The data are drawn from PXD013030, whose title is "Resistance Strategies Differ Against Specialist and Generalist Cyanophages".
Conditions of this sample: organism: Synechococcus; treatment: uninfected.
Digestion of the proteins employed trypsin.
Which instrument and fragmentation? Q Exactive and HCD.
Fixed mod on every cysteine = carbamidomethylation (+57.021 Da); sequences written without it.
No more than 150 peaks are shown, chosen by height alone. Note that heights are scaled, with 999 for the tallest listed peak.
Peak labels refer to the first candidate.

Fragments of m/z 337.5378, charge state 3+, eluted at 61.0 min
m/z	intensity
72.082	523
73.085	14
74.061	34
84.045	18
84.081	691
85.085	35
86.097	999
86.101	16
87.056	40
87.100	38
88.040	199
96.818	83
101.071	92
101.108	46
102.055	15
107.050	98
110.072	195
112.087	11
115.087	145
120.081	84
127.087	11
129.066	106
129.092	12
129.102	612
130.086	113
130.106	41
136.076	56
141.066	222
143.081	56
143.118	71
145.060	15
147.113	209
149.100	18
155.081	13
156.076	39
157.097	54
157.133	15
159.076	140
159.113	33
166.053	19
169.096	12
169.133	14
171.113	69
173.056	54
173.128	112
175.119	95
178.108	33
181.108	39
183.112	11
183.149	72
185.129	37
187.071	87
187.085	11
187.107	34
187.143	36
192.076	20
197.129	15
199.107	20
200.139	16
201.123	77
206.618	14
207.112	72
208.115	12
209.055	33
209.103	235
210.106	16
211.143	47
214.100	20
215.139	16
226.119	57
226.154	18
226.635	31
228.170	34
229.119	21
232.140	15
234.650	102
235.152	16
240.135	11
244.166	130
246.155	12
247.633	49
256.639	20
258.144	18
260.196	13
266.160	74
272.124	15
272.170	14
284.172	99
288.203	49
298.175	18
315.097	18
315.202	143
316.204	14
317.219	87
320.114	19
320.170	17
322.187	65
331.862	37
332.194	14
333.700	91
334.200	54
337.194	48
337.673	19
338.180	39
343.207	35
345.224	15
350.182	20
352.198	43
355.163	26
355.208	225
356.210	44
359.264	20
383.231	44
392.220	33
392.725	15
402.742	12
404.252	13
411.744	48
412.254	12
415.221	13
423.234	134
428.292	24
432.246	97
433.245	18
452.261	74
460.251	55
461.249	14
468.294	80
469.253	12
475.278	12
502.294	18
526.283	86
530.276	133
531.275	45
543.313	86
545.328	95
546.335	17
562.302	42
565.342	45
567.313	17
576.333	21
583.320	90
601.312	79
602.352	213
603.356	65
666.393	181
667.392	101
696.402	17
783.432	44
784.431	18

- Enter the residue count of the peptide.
  Residue count: 9.

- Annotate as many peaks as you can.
  147.113 → y1+
74.061 → y1++
284.172 → y2+
355.208 → y3+
178.108 → y3++
468.294 → y4+
234.650 → y4++
583.320 → y5+
696.402 → y6+
783.432 → y7+
392.220 → y7++
228.170 → b2+
315.202 → b3+
428.292 → b4+
543.313 → b5+
129.102 → y1-H2O+
130.086 → y1-NH3+
266.160 → y2-H2O+
211.143 → b2-NH3+
298.175 → b3-NH3+
149.100 → b3-H2O++
526.283 → b5-NH3+
101.108 → a1+
331.862 → parent-NH3+++
322.187 → int LAH
415.221 → int VSLD
72.082 → imm V
84.081 → imm K-NH3
86.097 → imm L/I
88.040 → imm D
110.072 → imm H
73.085 → imm V 13C
85.085 → imm K-NH3 13C
87.100 → imm L/I 13C
130.106 → y1-H2O+ 13C
235.152 → y4++ 13C
316.204 → b3+ 13C
332.194 → parent-NH3+++ 13C
356.210 → y3+ 13C
392.725 → y7++ 13C
784.431 → y7+ 13C

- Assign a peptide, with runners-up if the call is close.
  KVSLDLAHK - 99%

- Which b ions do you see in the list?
  b2, b3, b4 and b5.

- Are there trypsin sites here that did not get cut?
  1 found, after K1.

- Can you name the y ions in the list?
  y1, y2, y3, y4, y5, y6 and y7.